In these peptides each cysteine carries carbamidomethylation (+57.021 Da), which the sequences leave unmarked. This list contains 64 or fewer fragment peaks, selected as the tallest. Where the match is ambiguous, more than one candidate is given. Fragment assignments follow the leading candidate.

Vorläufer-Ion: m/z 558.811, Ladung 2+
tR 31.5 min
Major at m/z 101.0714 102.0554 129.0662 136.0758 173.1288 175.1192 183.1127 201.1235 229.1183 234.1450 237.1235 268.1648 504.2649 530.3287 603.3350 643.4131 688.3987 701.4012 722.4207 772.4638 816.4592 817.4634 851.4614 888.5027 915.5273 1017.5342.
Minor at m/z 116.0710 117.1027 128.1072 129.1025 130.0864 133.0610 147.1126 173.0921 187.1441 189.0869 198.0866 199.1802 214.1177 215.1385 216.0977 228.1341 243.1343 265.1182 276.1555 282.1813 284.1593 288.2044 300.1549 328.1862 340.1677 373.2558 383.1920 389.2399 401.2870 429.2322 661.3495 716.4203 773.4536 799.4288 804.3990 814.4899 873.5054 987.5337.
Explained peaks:
mz,ion
102.0554,Imm-E
129.1025,y(1)-H2O
130.0864,y(1)-NH3
147.1126,y(1)
201.1235,a(2)
229.1183,b(2)
276.1555,y(2)
300.1549,b(3)
328.1862,internal IVD
383.1920,b(4)-H2O
389.2399,y(3)
429.2322,internal TIVD
504.2649,y(4)
603.3350,y(5)
716.4203,y(6)
817.4634,y(7)
888.5027,y(8)
Peptide call: VEATIVDLEK - 99%
Modifications: none; Monoisotopic mass: 1115.6074 Da; Intensity explained: 40%; Backbone bonds with an ion: 8 of 9; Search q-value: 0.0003; Neutral mass: 1115.607 Da

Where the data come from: The protease here was trypsin. Note that the data were acquired on Q Exactive HF with HCD fragmentation.